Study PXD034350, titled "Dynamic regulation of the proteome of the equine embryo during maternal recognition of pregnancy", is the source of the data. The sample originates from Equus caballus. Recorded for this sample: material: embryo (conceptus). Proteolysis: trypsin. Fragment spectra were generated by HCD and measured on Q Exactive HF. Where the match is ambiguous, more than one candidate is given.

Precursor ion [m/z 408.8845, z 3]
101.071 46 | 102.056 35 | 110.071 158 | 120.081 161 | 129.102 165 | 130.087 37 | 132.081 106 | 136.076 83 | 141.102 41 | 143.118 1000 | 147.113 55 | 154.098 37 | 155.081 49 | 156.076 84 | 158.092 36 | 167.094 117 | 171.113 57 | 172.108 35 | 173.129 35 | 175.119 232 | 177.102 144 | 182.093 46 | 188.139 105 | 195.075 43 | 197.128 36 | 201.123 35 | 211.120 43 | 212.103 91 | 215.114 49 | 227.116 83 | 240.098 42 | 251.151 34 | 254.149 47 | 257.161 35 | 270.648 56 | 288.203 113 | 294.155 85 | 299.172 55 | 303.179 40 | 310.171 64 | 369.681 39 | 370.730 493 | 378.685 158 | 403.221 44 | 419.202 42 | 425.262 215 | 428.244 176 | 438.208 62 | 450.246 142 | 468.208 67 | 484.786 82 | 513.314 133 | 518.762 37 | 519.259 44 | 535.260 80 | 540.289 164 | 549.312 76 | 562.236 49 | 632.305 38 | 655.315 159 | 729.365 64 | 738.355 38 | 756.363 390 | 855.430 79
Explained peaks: 101.071 [immonium Q]; 110.071 [immonium H]; 143.118 [a1]; 158.092 [y1-NH3]; 171.113 [b1]; 173.129 [int. VT-CO]; 175.119 [y1]; 201.123 [int. VT]; 251.151 [int. HI]; 270.648 [y4++]; 288.203 [y2]; 299.172 [b2]; 369.681 [y6-H2O++]; 378.685 [y6++]; 425.262 [y3]; 518.762 [y9-H2O++]; 519.259 [y9-NH3++]; 540.289 [y4]; 655.315 [y5]; 738.355 [y6-H2O]; 756.363 [y6]; 855.430 [y7]
Possible sequences:
#1 [Carbamidomethyl]-LQAVTDDHIR (confidence 90%)
Elemental formula: C51H85N17O18 | Monoisotopic mass: 1223.6258 Da | Error: +4.7 ppm | Protein: Biliverdin reductase B (BLVRB, F7D2D9) | Species: Equus caballus | Neutral mass: 1223.632 Da